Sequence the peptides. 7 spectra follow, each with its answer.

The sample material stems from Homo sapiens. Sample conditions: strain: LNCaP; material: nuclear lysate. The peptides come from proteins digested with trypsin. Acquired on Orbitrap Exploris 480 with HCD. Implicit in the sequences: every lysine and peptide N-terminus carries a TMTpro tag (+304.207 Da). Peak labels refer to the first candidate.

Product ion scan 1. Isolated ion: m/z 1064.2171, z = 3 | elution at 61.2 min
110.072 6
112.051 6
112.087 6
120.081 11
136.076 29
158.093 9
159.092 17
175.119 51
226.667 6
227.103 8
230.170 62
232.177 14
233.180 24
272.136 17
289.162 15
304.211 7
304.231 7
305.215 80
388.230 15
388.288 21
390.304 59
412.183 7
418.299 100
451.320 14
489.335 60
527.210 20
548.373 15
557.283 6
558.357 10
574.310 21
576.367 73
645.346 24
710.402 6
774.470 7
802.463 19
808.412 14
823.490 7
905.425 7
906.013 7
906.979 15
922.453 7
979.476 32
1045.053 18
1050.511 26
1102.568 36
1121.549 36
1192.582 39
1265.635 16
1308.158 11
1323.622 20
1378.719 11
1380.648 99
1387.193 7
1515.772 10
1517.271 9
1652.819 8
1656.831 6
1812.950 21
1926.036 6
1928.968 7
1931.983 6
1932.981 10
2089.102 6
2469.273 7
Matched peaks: imm(R-NH3) 112.087, imm(Y) 136.076, y1-NH3 158.093, imm(W) 159.092, y1 175.119, int PE 227.103, y2-NH3 272.136, y2 289.162, intact tag 305.215, y3 388.230, a1 390.304, int PEGQ 412.183, b1 418.299, b2 489.335, int PEGQD 527.210, a3 548.373, y4-NH3 557.283, b3-H2O 558.357, y4 574.310, b3 576.367, y5 645.346, a5 774.470, b5 802.463, y6 808.412, y7-NH3 905.425, b11^2+ 906.013, y14^2+ 906.979, y7 922.453, y8 979.476, y16^2+ 1045.053, y9 1050.511, b8 1102.568, y10 1121.549, y11 1192.582, b9 1265.635, y21^2+ 1308.158, y12 1323.622, b10 1378.719, y13 1380.648, y23^2+ 1387.193, y14 1812.950, y15 1926.036, y16 2089.102
Candidate: IASPEGQDYLKGMAAAGNYAWVNR
Reliability: 99%
Modified residues: only the fixed ones

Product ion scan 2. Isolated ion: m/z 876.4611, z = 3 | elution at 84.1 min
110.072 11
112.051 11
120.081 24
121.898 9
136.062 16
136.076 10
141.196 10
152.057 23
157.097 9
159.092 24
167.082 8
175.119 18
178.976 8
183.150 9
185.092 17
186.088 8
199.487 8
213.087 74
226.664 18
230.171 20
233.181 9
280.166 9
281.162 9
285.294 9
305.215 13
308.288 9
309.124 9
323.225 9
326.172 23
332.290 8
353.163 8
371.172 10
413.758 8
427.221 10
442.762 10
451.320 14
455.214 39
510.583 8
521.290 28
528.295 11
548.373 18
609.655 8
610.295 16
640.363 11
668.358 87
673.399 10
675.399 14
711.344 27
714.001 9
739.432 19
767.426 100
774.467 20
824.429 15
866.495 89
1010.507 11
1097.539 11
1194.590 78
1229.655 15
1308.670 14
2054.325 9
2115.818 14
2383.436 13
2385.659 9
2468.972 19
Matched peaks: imm(F) 120.081, imm(Y) 136.076, int PS-CO 157.097, imm(W) 159.092, int PS-H2O 167.082, y1 175.119, int PS 185.092, int PD 213.087, intact tag 305.215, int PDL 326.172, int PSW-H2O 353.163, int PSW 371.172, int ELPS 427.221, int PDLE 455.214, b2 521.290, y5 610.295, a3 640.363, b3 668.358, y6 711.344, a4 739.432, b4 767.426, y7 824.429, b5 866.495, y8 1010.507, y9 1097.539, y10 1194.590
Candidate: SEFVVPDLELPSWLTTGNYR
Reliability: 99%
Modified residues: only the fixed ones

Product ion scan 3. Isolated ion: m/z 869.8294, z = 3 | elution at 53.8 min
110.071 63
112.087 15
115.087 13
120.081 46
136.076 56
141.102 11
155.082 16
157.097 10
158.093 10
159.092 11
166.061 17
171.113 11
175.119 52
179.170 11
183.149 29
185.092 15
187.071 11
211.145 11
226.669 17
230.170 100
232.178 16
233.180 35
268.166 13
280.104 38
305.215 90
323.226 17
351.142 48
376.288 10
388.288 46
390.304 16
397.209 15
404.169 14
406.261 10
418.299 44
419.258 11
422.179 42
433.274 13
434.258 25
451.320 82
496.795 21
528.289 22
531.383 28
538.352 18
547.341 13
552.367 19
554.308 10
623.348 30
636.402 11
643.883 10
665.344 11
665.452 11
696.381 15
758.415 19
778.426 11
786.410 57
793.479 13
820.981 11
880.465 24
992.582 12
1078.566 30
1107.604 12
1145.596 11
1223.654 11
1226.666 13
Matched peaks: imm(F) 120.081, intact tag 305.215, a1 406.261, b1 434.258, y1 451.320, b2 547.341, y2 552.367, y3 665.452
Candidate: ELANQVSKDFSDITK
Reliability: 90%
Modified residues: only the fixed ones

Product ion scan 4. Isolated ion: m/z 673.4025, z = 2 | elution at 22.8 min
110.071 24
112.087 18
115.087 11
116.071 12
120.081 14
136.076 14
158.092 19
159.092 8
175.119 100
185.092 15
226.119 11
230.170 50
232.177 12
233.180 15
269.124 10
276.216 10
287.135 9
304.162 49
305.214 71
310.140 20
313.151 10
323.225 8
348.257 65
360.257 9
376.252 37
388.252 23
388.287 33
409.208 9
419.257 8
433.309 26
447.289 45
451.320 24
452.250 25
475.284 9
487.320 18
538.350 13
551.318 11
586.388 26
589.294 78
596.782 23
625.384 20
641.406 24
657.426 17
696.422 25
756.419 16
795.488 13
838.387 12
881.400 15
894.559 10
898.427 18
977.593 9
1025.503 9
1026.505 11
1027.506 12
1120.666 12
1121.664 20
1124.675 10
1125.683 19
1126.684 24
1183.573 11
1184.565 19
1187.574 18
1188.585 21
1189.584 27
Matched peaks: intact tag 305.214, y1-H2O 433.309, y1 451.320, b1 452.250, b2-CH4SO 487.320, y2 538.350, b2 551.318, b3-CH4SO 586.388, y3 625.384, precursor-CH4SO^2+ 641.406, b4-CH4SO 657.426, y4 696.422, y5 795.488, y6 894.559
Candidate: M(ox)VVASSK
Reliability: 90%
Modified residues: oxidation on M1

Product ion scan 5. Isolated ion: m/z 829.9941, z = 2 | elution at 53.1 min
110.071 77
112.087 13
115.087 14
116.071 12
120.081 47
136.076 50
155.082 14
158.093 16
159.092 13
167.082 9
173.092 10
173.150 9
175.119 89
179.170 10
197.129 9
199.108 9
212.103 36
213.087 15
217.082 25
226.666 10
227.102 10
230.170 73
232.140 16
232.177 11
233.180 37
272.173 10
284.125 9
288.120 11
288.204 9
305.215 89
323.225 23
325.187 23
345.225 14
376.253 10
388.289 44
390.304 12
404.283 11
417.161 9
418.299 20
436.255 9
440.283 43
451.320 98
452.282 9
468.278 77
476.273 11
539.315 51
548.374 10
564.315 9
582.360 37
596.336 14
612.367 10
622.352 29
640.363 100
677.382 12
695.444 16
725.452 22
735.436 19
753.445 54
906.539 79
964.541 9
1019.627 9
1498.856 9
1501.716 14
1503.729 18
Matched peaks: imm(Y) 136.076, int AT-H2O 155.082, int AT 173.092, int PN 212.103, intact tag 305.215, int LPN 325.187, a1 440.283, y1 451.320, b1 468.278, b2 539.315, y2 582.360, a3 612.367, b3-H2O 622.352, b3 640.363, y3 695.444, a4 725.452, b4-H2O 735.436, b4 753.445, y5 906.539, b6 964.541, y6 1019.627
Candidate: YATLPNIMK
Reliability: 99%
Modified residues: only the fixed ones

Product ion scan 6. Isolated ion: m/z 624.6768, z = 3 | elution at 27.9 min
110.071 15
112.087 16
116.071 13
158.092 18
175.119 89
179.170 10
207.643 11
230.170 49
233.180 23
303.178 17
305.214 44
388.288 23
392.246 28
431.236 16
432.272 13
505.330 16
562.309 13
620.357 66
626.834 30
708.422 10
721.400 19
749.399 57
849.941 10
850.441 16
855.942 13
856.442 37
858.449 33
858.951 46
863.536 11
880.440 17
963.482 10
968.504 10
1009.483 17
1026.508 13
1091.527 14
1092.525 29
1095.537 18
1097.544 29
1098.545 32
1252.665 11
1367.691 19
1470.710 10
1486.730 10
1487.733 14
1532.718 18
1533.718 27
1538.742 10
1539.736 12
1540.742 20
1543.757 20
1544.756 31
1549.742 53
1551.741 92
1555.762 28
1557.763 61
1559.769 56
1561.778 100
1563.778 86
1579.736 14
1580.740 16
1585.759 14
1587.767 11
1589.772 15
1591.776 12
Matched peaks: imm(R-NH3) 112.087, y1-NH3 158.092, y1 175.119, y2 303.178, intact tag 305.214, b1 392.246, y3 431.236, y4^2+ 432.272, b2 505.330, y6^2+ 562.309, b3 620.357, y7^2+ 626.834, b7^2+ 721.400, b4 749.399, y4 863.536, b5 880.440, b6 1009.483, y7 1252.665, y8 1367.691
Candidate: SLDEMEKQQR
Reliability: 99%
Modified residues: only the fixed ones

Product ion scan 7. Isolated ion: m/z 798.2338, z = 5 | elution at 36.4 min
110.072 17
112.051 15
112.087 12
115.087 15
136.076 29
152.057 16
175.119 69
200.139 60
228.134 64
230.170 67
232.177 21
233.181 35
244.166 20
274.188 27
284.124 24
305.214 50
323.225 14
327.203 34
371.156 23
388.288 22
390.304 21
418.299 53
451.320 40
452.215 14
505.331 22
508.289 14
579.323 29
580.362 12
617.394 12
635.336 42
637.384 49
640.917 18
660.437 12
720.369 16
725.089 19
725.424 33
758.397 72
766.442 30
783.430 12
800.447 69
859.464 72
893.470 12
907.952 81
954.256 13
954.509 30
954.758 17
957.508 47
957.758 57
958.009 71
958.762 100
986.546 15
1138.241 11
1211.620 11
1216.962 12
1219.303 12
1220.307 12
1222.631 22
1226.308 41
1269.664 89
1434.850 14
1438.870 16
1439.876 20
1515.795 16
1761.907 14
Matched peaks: imm(R-NH3) 112.087, y1 175.119, intact tag 305.214, int PSDA 371.156, a1 390.304, b1 418.299, b2 505.331, y9^2+ 508.289, y11^2+ 579.323, int KPS 617.394, y12-NH3^2+ 635.336, b14^3+ 725.089, b14^3+ isotope 725.424, y15^2+ 758.397, y8 859.464, y18^2+ 907.952, y12-NH3 1269.664, y15 1515.795
Candidate: LSWGKGSSGGSGAKPSDAASEAARPATSTLNR
Reliability: 90%
Modified residues: only the fixed ones